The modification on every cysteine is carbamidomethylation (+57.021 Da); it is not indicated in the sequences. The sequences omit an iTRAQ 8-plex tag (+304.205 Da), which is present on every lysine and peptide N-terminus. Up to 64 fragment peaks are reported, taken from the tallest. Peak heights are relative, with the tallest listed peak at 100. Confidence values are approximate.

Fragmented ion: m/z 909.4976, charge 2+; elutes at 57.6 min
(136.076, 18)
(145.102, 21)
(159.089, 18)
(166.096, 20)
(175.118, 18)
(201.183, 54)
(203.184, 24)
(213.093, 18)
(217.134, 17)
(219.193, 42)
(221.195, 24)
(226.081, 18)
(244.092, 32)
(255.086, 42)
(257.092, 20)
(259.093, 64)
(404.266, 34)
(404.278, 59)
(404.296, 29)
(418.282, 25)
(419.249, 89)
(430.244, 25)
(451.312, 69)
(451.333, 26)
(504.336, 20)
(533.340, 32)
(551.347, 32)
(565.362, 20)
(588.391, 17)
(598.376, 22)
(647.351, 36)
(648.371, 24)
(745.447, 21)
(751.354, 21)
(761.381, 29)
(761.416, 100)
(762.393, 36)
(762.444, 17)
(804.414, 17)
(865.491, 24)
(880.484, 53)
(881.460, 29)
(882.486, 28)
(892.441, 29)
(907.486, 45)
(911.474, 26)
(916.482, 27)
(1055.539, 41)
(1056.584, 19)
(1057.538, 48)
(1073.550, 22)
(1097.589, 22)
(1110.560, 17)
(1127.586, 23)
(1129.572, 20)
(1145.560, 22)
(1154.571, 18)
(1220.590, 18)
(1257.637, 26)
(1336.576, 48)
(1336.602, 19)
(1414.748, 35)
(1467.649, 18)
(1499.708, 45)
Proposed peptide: VFIMDYFFK
Match confidence: 0.99
Mods: only the fixed ones
Theoretical neutral mass: 1817.0047 Da
Share of listed intensity explained: 17%
Backbone bonds with an ion: 6 of 8
Precursor neutral mass: 1816.981 Da
Stretches of unproven order: M4-Y6
Fragment matches: {"y1": 451.312, "b1": 404.278, "b6-H2O": 1055.539, "b2-H2O": 533.340, "b2": 551.347, "y2": 598.376, "b6": 1073.550, "y3": 745.447, "imm. Y": 136.076, "y6": 1154.571}

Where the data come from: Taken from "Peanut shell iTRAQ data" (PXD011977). The origin of the sample is Arachis hypogaea. The sample: run type: fraction series; material: shell; extract: high-pH reversed-phase peptide fraction; itraq channels: mixed treatment conditions. The protease here was trypsin. Recorded on TripleTOF 5600.